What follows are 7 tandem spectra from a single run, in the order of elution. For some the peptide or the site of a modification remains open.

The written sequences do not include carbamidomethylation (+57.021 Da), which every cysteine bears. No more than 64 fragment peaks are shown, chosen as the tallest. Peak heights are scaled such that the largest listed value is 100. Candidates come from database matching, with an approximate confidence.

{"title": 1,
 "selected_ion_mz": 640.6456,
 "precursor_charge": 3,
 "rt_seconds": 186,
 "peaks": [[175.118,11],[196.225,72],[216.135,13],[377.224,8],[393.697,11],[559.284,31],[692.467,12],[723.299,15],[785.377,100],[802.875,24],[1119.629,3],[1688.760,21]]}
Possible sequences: not identified

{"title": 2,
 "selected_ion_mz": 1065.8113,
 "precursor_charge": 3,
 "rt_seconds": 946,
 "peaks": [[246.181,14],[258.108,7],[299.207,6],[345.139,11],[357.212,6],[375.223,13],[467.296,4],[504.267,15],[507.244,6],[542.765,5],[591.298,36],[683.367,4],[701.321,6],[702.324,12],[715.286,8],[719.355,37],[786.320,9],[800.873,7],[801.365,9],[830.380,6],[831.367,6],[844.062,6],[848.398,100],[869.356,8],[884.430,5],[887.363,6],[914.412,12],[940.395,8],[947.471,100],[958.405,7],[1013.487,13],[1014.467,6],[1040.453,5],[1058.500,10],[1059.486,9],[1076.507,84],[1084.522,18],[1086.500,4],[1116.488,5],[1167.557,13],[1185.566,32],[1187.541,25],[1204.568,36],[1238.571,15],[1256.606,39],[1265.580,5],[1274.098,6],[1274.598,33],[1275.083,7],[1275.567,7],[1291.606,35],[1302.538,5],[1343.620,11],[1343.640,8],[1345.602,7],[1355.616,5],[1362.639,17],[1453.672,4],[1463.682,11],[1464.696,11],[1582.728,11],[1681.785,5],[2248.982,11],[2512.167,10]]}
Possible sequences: unknown

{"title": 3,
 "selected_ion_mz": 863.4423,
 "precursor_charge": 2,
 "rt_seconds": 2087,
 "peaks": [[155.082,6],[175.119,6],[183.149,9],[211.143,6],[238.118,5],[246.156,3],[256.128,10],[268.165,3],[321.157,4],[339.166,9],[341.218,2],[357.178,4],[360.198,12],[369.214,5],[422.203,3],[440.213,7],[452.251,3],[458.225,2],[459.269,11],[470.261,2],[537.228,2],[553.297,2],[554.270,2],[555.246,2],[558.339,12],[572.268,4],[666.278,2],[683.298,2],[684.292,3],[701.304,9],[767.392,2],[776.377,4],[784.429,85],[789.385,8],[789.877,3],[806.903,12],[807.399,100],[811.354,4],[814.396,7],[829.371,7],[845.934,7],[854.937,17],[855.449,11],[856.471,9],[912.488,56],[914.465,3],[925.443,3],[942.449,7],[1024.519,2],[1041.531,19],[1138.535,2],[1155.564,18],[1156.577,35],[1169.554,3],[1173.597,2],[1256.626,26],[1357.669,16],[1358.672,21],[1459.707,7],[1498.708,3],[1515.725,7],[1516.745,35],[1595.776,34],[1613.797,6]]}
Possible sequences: none found

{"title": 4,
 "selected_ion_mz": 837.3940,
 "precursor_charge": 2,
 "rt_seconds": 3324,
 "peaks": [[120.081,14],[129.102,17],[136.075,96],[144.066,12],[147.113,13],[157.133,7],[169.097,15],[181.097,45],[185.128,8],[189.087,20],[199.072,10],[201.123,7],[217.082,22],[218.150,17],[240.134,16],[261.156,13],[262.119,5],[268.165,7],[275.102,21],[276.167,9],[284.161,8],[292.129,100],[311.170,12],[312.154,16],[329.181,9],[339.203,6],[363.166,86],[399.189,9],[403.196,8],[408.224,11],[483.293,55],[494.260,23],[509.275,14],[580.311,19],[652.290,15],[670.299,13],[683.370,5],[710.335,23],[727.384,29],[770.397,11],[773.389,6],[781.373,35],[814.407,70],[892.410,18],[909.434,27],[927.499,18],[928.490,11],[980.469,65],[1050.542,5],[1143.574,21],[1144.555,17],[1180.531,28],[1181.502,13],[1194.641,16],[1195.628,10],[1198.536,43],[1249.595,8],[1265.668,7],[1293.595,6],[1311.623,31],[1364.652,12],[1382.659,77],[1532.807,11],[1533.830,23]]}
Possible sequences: unidentified

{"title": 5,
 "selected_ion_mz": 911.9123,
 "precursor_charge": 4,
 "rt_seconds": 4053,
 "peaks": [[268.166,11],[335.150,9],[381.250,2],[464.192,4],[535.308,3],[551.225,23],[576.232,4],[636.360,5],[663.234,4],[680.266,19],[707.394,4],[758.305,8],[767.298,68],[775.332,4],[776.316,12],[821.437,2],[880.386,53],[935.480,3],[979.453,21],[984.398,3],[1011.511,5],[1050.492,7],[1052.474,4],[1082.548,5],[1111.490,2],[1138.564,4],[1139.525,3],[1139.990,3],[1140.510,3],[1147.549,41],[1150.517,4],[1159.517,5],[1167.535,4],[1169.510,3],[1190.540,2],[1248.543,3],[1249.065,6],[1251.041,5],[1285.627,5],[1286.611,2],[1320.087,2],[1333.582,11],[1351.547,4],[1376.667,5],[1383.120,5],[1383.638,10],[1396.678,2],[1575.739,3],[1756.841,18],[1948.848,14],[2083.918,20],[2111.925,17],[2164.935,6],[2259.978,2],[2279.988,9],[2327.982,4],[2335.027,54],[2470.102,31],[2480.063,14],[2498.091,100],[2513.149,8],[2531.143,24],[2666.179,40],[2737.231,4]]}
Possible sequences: no reliable match

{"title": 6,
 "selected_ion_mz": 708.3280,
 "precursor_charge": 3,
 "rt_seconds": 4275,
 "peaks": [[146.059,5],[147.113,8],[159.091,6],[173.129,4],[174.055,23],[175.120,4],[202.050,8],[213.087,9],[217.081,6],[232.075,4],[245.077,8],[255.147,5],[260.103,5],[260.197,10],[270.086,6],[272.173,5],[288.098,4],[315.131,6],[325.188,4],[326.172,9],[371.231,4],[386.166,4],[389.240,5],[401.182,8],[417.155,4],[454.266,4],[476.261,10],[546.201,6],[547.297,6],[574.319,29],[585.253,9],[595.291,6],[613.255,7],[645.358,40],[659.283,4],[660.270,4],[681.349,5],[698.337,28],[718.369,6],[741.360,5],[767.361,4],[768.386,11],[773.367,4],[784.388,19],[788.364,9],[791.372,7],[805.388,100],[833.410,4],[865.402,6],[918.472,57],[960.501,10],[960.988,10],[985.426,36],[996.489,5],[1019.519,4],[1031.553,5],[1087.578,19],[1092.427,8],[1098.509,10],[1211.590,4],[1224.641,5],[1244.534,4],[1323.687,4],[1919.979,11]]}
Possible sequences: no reliable match

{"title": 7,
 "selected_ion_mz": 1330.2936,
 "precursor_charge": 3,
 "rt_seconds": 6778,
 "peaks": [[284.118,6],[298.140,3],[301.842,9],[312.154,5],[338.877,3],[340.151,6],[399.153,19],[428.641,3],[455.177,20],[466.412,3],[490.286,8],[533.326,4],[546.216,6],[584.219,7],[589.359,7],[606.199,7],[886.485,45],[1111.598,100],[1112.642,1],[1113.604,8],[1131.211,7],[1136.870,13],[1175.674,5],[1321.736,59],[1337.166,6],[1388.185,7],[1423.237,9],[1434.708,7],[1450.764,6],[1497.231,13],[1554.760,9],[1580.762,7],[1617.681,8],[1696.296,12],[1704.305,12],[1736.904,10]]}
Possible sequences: no reliable match

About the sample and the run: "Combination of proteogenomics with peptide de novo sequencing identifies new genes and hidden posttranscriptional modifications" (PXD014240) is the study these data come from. The sample was prepared from Sordaria macrospora. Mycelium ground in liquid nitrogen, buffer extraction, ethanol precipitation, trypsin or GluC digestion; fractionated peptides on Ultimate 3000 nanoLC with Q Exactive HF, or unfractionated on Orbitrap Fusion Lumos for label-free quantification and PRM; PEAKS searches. Recorded for this sample: strain: R19027 (wild type); genotype: wild type; genome: PRJNA391581; material: mycelium; time: 7 days; medium: BMM liquid medium; method: trypsin digestion, pH 8. Protein digestion was performed with trypsin.